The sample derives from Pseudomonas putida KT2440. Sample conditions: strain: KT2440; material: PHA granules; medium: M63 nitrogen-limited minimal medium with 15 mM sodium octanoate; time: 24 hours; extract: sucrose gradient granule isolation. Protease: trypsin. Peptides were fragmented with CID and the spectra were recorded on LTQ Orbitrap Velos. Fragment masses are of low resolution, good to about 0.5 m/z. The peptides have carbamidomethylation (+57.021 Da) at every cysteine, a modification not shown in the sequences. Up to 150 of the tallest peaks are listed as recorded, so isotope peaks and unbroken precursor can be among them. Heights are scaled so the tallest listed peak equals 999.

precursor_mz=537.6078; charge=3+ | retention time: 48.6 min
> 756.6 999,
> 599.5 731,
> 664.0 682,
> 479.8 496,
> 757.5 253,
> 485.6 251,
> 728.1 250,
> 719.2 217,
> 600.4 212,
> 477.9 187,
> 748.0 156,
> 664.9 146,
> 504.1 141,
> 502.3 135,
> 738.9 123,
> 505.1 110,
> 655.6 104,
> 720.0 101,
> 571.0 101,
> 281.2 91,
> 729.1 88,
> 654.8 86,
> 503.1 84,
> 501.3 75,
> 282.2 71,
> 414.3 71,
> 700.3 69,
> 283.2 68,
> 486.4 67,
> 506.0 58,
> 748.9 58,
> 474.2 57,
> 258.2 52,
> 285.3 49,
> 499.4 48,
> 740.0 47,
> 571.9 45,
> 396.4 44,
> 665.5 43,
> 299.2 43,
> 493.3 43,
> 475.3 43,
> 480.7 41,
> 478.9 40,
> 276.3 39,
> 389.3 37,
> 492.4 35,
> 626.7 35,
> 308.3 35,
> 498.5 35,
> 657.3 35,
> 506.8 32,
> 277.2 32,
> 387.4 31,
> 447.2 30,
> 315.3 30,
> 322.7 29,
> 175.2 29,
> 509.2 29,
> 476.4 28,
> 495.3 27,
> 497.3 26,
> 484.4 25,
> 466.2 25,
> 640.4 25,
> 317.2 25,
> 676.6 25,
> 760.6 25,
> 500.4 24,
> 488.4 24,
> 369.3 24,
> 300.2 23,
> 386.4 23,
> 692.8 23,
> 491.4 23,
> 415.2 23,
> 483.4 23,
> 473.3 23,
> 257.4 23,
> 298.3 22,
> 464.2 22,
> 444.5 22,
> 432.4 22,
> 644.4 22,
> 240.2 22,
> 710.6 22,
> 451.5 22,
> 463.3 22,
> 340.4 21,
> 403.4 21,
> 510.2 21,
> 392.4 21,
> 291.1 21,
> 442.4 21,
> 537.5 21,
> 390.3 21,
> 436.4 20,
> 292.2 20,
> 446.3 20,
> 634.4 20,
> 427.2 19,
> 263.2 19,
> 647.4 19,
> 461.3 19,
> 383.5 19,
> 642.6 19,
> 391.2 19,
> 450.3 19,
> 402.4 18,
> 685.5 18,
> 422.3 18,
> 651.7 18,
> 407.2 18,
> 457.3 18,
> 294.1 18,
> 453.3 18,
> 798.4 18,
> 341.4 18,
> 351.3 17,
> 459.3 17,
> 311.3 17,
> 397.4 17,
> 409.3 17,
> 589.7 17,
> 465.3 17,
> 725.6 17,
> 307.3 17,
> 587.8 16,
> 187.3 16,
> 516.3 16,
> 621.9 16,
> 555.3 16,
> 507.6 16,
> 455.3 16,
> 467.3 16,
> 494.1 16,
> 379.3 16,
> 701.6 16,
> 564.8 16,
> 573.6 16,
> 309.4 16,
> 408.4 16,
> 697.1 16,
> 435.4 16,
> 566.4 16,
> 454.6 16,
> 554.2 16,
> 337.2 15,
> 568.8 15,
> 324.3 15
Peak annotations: 175.2 is y1; 477.9 is y7²⁺; 479.8 is y12-H2O³⁺ or b13³⁺; 571.0 is y9²⁺; 599.5 is y10²⁺; 644.4 is y5; 657.3 is b7; 664.0 is y11²⁺; 719.2 is b13²⁺ or y12-H2O²⁺; 728.1 is y12²⁺; 756.6 is y13²⁺
Peptide candidates:
1. VGQEGADYFKELVR (0.99)
Modifications: none | Molecular formula: C72H111N19O23 | Cleavages seen: 8 of 13 | Protein match: Poly granule-associated protein (PP_5008, Q88D20) | Position in protein: 37-50 | Species: Pseudomonas putida